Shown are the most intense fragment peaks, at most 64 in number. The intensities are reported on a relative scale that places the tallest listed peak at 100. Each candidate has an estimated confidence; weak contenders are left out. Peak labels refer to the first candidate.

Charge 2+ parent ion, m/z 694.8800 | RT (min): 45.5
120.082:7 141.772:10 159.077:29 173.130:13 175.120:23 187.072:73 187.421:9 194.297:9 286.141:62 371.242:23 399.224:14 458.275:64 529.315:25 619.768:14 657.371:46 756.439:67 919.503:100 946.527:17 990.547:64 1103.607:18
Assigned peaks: 175.120 (y1 +R), 371.242 (y3 +PV), 458.275 (y4 +S), 529.315 (y5 +A), 657.371 (y6 +Q), 756.439 (y7 +V), 919.503 (y8 +Y), 990.547 (y9 +A), 187.072 (b2 +N(+0.98)A), 286.141 (b3 +V), 399.224 (b4 +L), 159.077 (a2)
Suggested sequence: N(+0.98)AVLAYVQASPVR
Certainty: almost certain
Theoretical neutral mass: 1387.7460 Da; Precursor mass error: -0.4 ppm; Cleavages seen: 10 of 12; Protein: Leucine-rich repeat-containing protein 45 (LRRC45, Q96CN5); Residues: 652-664; Protein's organism: Homo sapiens

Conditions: Sample: Homo sapiens. The experiment used HCD for fragmentation.